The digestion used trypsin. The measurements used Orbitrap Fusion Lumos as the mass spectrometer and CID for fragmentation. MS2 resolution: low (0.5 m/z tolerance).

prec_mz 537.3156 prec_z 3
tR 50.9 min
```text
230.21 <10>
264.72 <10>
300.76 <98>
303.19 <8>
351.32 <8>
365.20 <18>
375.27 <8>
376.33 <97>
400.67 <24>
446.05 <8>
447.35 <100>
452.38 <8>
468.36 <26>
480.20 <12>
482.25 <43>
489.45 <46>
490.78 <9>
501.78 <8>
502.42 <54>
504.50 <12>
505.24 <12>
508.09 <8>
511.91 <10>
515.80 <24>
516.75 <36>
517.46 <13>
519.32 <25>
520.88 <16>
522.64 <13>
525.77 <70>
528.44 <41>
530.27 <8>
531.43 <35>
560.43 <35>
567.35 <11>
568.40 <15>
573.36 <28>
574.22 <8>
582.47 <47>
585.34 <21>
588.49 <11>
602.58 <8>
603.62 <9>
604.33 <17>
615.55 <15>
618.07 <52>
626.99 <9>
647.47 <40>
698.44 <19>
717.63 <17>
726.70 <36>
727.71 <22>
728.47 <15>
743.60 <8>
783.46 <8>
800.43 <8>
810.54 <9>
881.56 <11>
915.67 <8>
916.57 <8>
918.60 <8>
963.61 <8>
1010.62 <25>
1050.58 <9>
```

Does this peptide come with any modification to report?
Yep: a TMT 6/10/11-plex tag on the N-terminus and a TMT 6/10/11-plex tag on K10.

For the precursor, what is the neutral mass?
In daltons, 1608.925, from (m/z − 1.00728) × 3.

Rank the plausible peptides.
(+229.16)-RVDEAYSLAK(+229.16) [firm]

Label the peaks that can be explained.
300.76 b3++ | 365.20 b4++ | 376.33 y1+ | 400.67 b5++ | 447.35 y2+ | 468.36 b2-NH3+ | 482.25 b6++ | 525.77 b7++ | 531.43 precursor-H2O+++ | 560.43 y3+ | 573.36 b8-H2O++ | 582.47 b8++ | 618.07 b9++ | 647.47 y4+ | 783.46 b5-NH3+ | 800.43 b5+ | 810.54 y5+ | 881.56 y6+ | 963.61 b6+ | 1010.62 y7+ | 1050.58 b7+

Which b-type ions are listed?
b3, b4, b5, b6, b7, b8 and b9.